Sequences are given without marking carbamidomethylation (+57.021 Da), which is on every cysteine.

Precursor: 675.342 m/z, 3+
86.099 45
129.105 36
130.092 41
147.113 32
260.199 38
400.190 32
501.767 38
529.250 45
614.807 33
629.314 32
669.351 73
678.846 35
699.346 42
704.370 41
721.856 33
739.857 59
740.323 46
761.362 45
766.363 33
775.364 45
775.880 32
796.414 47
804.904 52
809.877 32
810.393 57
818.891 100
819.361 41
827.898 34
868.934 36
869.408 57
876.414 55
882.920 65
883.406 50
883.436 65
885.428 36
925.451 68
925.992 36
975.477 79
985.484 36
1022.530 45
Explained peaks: [(147.11, "y(1) +K"), (260.20, "y(2) +L"), (796.41, "y(7)"), (925.45, "y(8) +E"), (1022.53, "y(9) +P"), (400.19, "b(3) +NRE"), (699.35, "b(6) +ELG"), (501.77, "b(8)++ +FR"), (614.81, "b(10)++ +PE"), (739.86, "b(12)++ +YS"), (775.36, "b(13)++ +A"), (818.89, "b(14)++ +S"), (882.92, "b(15)++ +Q"), (868.93, "y(15)-NH3++"), (985.48, "b(8)-NH3"), (766.36, "b(13)-H2O++"), (809.88, "b(14)-H2O++"), (669.35, "p-H2O+++"), (86.10, "imm(L/I)")]
Interpretation: NREELGFRPEYSASQLK (99%)
PTMs: none
Molecular formula: C88H138N26O29
Bonds covered: 10 of 16
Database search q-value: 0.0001
Protein match: Poly [ADP-ribose] polymerase 1 (PARP1, P09874)
Measured neutral mass: 2023.004 Da
Residues the ladder does not order: N1-E3, E4-G6, F7-R8, Y11-S12

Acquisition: The sample derives from Homo sapiens. Digestion protease: trypsin. The instrument used was TripleTOF 5600.